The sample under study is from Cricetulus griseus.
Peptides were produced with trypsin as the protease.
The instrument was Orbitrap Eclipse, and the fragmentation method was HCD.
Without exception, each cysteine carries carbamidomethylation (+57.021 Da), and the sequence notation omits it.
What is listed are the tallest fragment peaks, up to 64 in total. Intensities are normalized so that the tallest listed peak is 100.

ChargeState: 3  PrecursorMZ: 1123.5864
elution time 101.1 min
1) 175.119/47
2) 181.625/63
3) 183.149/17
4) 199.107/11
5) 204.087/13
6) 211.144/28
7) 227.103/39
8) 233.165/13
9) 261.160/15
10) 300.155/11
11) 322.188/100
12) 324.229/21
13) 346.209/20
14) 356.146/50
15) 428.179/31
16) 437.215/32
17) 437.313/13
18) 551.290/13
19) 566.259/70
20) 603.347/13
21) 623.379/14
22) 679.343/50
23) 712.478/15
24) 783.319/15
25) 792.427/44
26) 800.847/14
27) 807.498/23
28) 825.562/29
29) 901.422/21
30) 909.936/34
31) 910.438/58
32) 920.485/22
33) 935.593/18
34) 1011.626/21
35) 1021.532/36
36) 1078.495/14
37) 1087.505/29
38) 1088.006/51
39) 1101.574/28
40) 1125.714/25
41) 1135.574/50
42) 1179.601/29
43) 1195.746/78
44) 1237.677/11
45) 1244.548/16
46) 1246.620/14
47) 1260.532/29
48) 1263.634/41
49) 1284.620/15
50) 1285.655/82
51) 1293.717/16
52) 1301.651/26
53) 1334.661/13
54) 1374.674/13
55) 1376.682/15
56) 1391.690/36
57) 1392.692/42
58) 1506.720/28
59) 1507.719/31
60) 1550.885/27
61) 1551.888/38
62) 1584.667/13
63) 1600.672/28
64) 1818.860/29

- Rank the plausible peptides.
  FLKPLLIGELAPEEPSQDGAQNTQLIEDFR - 99%

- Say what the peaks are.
  175.119 -> y1 | 183.149 -> internal PL-CO | 199.107 -> internal PE-CO | 211.144 -> internal PL | 227.103 -> internal PE | 233.165 -> a2 | 261.160 -> b2 | 300.155 -> internal IGE | 322.188 -> y2 | 324.229 -> internal PLL | 356.146 -> internal PEE | 428.179 -> internal PSQD | 437.215 -> y3 | 437.313 -> internal PLLI | 566.259 -> y4 | 623.379 -> internal PLLIGE | 679.343 -> y5 | 712.478 -> b6 | 792.427 -> y6 | 825.562 -> b7 | 901.422 -> y16-NH3++ | 909.936 -> y16++ | 910.438 -> y16++ 13C | 920.485 -> y7 | 1011.626 -> b9 | 1021.532 -> y8 | 1078.495 -> y19-H2O++ | 1087.505 -> y19++ | 1088.006 -> y19++ 13C | 1135.574 -> y9 | 1195.746 -> b11 | 1263.634 -> y10 | 1334.661 -> y11 | 1374.674 -> y12-NH3 | 1376.682 -> y25-H2O++ | 1391.690 -> y12 | 1392.692 -> y12 13C | 1506.720 -> y13 | 1507.719 -> y13 13C | 1550.885 -> b14 | 1551.888 -> b14 13C | 1818.860 -> y16

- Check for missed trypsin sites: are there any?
  Zero missed sites.

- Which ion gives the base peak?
  The m/z 322.188 peak is y2, meaning the last 2 residues (FR), charge 1+.